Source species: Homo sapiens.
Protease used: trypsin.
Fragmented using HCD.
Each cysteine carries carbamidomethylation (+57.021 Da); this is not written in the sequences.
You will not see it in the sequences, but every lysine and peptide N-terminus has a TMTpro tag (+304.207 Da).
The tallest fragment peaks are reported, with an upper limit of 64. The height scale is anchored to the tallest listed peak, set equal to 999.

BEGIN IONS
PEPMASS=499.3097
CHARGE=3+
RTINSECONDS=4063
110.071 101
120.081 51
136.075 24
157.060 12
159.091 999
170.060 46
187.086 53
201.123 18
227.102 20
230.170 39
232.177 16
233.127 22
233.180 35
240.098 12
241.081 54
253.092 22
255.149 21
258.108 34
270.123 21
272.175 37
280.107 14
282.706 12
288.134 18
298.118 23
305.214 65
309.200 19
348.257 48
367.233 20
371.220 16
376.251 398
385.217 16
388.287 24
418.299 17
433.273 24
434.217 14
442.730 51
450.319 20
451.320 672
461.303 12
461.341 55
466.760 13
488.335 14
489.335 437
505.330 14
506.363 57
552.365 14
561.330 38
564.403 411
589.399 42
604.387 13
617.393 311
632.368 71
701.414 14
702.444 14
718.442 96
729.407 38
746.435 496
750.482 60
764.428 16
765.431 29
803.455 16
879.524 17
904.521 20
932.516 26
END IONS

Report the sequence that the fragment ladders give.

Precursor record: m/z 499.3097 | charge 3+ | neutral mass 1494.907 Da.

For the y series, read from the C-terminus and start from water plus a proton (19.018):
y1 451.320: +432.302 = K(+304.21)
y2 564.403: +113.083 = L/I
y3 750.482: +186.079 = W
y4 879.524: +129.042 = E
Final y -> MH+: 616.39 = a gap consistent with R + R, after taking off the terminal +304.21

For the b series, read from the N-terminus and start from a proton (1.007):
b1 376.251: +375.244 = A with the terminal +304.21
b2 489.335: +113.084 = L/I
b3 617.393: +128.058 = Q
b4 746.435: +129.042 = E
b5 932.516: +186.081 = W
Taking water and the last b ion from MH+ leaves 545.39 = possibly K(+304.21) + L/I (order not shown)

The matched peptide is AIQEWLK, calculated mass 1494.906 Da. These steps cannot tell L from I.

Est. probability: 99%
Labelled peaks:
y1 451.320
y2 564.403
y2^2+ 282.706
y3 750.482
y4 879.524
b1 376.251
b2 489.335
b3 617.393
b4 746.435
b5 932.516
y3-NH3^2+ 367.233
b4-NH3 729.407
a1 348.257
a2 461.341
a3 589.399
a4 718.442
a5 904.521
int QE-H2O 240.098
int QE 258.108
Imm-W 159.091
tag ion 305.214